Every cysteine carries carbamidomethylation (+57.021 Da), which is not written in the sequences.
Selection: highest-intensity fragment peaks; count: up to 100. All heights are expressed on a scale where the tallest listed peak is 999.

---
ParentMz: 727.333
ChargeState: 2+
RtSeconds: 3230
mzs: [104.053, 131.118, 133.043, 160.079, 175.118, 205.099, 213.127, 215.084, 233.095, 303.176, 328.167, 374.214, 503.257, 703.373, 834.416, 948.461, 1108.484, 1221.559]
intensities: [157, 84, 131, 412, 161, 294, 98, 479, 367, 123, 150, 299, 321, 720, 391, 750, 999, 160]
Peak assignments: {"175.118": "y1 +R", "303.176": "y3 +GA", "374.214": "y4 +A", "503.257": "y5 +E", "703.373": "y7 +SI", "834.416": "y8 +M", "948.461": "y9 +N", "1108.484": "y10 +C", "1221.559": "y11 +I", "233.095": "b2 +MT", "215.084": "b2-18", "328.167": "b3-18", "205.099": "a2", "104.053": "M immonium", "133.043": "C(cam) immonium"}
Assignment: MTICNMSIEAGAR
Match probability: 99%
Modified residues: only the fixed ones; Elemental formula: C57H100N18O20S3; Monoisotopic mass: 1452.6523 Da; Bonds covered: 9 of 12; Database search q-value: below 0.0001; Source protein: 3-isopropylmalate dehydratase large subunit (leuC, A0ACD4B1P6); Neutral mass: 1452.651 Da; Order taken from the database: M1-T2, S7-I8, G11-A12

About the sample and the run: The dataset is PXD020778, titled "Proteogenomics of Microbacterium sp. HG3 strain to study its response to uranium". The sample was prepared from Microbacterium sp. Experimental condition: strain: HG3. Proteins were cut into peptides with trypsin. The mass spectrometer used for acquisition was Q Exactive HF.